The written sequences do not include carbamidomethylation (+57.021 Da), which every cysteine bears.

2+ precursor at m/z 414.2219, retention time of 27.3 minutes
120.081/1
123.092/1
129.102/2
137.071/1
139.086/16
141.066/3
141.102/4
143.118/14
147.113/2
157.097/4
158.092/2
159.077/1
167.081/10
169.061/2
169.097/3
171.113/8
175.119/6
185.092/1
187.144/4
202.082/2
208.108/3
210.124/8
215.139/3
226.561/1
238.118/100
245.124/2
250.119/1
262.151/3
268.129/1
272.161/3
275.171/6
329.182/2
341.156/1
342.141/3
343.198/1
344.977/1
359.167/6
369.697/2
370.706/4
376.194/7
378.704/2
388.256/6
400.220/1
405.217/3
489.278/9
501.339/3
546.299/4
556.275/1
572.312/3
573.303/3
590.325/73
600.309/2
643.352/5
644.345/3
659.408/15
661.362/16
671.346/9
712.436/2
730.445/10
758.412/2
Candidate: AVQQEPR
How sure: less likely
Also possible: n/a
Neutral mass: 826.429 Da
Annotated peaks:
143.118 → a2+
171.113 → b2+
175.119 → y1+
405.217 → p-H2O++
369.697 → y6-H2O++
378.704 → y6++
158.092 → y1-NH3+
556.275 → b5+

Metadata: Sampled organism(s): Fervidobacterium pennivorans DSM 9078. Proteins were subjected to digestion with trypsin. Mass spectrometer used: Orbitrap Exploris 480.